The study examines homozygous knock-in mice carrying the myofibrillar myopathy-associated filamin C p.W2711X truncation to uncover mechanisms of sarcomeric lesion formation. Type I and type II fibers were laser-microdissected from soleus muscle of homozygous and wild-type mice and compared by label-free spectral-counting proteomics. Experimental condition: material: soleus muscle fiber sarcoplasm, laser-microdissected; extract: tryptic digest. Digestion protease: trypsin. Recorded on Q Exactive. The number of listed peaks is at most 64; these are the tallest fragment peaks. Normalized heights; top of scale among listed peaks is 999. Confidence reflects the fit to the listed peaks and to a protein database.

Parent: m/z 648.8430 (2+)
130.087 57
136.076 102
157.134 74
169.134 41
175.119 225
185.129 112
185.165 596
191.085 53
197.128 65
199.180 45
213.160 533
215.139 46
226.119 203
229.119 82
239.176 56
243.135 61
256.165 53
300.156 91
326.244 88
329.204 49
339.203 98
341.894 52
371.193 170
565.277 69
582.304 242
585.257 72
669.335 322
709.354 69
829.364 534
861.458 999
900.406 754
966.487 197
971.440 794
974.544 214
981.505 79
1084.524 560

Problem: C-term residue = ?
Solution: Arginine, R.

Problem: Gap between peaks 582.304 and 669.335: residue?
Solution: gap=87.031; residue=serine (S); residue mass=87.032

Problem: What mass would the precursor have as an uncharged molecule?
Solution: 1295.671 Da, i.e. (m/z − 1.00728) × 2.

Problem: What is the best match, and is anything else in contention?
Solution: LVLAAC(+57.02)SPYFR [almost certain]

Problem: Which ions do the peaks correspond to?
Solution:
y8	971.440
y7	900.406
a2	185.165
y9	1084.524
y6	829.364
b2	213.160
y5	669.335
y4	582.304
y1	175.119
int(LA)	185.129
immonium Y	136.076
b3	326.244
int(LA-CO)	157.134
y4-NH3	565.277
int(LAA)	256.165